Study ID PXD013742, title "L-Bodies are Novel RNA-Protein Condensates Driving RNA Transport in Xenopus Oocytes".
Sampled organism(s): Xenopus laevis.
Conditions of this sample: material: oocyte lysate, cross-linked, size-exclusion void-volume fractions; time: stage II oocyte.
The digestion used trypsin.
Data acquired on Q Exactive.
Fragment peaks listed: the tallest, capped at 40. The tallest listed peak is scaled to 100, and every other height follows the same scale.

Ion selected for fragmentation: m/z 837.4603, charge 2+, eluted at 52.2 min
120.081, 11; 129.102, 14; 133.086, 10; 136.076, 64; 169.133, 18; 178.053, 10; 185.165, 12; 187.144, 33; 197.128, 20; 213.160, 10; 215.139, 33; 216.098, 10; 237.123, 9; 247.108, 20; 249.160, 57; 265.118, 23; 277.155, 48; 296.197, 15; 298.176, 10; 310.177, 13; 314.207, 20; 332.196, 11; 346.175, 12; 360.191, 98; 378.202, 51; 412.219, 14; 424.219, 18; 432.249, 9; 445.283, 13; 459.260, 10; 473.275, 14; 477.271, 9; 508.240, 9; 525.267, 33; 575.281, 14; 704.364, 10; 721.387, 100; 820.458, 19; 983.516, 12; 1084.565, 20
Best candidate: LYTLVTYVPVTNYK (very high, 99%)
Modified residues: none
Formula: C81H124N16O22
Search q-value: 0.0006
Observed mass: 1672.906 Da
Residues whose order the peaks leave open: L1-Y2, L4-V5, P9-V10, Y13-K14
Fragment assignments:
120.081, 11 <unassigned>; 129.102, 14 <y1-H2O+>; 133.086, 10 <unassigned>; 136.076, 64 <imm(Y)>; 169.133, 18 <int(VP-CO)>; 178.053, 10 <unassigned>; 185.165, 12 <int(LV-CO)>; 187.144, 33 <int(TL-CO)>; 197.128, 20 <int(VP)>; 213.160, 10 <int(LV)>; 215.139, 33 <int(TL)>; 216.098, 10 <int(TN)>; 237.123, 9 <int(YT-CO)>; 247.108, 20 <int(YT-H2O)>; 249.160, 57 <a2+>; 265.118, 23 <int(YT)>; 277.155, 48 <b2+>; 296.197, 15 <int(VPV)>; 298.176, 10 <int(PVT)>; 310.177, 13 <y2+>; 314.207, 20 <int(TLV)>; 332.196, 11 <unassigned>; 346.175, 12 <unassigned>; 360.191, 98 <b3-H2O+>; 378.202, 51 <b3+>; 412.219, 14 <int(PVTN)>; 424.219, 18 <y3+>; 432.249, 9 <unassigned>; 445.283, 13 <unassigned>; 459.260, 10 <int(YVPV)>; 473.275, 14 <b4-H2O+>; 477.271, 9 <int(YTLV)>; 508.240, 9 <y4-NH3+>; 525.267, 33 <y4+>; 575.281, 14 <int(PVTNY)>; 704.364, 10 <y6-NH3+>; 721.387, 100 <y6+>; 820.458, 19 <y7+>; 983.516, 12 <y8+>; 1084.565, 20 <y9+>